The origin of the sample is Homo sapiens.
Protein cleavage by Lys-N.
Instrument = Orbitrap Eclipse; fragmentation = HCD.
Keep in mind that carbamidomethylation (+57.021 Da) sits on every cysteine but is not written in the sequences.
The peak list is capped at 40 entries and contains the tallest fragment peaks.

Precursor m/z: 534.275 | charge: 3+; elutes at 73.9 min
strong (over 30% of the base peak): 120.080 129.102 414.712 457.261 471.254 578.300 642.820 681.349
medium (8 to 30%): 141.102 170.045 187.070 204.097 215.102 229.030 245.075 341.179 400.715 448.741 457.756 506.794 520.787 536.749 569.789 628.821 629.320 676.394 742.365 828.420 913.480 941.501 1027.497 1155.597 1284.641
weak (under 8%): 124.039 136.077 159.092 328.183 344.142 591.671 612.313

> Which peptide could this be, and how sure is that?
KAALCHFIVDELNA (almost certain, 99%)

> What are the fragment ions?
- immonium F, 120.08
- y(2)-NH3, 187.07
- y(2), 204.10
- int(VD), 215.10
- int(DE), 245.08
- int(IVD), 328.18
- b(6)++, 341.18
- int(VDE), 344.14
- b(7)++, 414.71
- b(8)++, 471.25
- b(9)++, 520.79
- b(10)-NH3++, 569.79
- b(10)++, 578.30
- b(11)++, 642.82
- b(6), 681.35
- b(7), 828.42
- b(8), 941.50
- b(10), 1155.60
- b(11), 1284.64

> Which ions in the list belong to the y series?
y2.